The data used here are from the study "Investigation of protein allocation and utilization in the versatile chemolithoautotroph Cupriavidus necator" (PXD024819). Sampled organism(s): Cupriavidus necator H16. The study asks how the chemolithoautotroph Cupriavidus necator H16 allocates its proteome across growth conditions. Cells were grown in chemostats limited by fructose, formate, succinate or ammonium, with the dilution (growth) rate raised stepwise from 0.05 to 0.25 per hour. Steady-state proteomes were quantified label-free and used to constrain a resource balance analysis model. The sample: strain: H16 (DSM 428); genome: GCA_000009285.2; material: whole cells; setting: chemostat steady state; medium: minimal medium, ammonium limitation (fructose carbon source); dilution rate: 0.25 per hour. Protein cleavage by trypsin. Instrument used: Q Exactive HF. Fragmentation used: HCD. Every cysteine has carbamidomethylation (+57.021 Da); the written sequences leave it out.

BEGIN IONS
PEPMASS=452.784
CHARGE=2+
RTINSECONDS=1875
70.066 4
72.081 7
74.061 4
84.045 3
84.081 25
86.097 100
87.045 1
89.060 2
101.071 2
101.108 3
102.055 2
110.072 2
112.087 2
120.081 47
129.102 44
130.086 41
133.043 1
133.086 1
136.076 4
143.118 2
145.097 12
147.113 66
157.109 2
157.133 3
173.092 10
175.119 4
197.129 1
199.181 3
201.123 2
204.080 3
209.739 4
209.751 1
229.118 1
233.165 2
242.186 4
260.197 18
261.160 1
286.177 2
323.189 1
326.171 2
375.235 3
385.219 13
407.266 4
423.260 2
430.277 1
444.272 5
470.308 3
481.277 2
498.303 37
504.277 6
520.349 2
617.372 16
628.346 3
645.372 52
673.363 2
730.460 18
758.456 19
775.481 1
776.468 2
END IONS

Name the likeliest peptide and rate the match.
1. RVEIFLK (prob. 90%)

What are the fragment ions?
imm(V) at 72.081, imm(E-H2O) at 84.045, imm(K-NH3) at 84.081, imm(L/I) at 86.097, imm(K) at 101.108, imm(E) at 102.055, imm(R-NH3) at 112.087, imm(F) at 120.081, y1-H2O at 129.102, y1-NH3 at 130.086, y1 at 147.113, int VE-CO at 201.123, int VE at 229.118, int IF-CO at 233.165, y2-H2O at 242.186, y2 at 260.197, int IF at 261.160, b5++ at 323.189, b3 at 385.219, y3 at 407.266, parent-NH3++ at 444.272, a4 at 470.308, b4-NH3 at 481.277, b4 at 498.303, y4 at 520.349, a5 at 617.372, b5-NH3 at 628.346, b5 at 645.372, a6 at 730.460, b6 at 758.456

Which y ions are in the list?
y1, y2, y3 and y4.

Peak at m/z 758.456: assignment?
You are looking at b6 at m/z 758.456, which corresponds to the first 6 residues (RVEIFL), charge 1+.

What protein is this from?
OmpA family protein (H16_A2944, Q0K7K1), residues 202 to 208.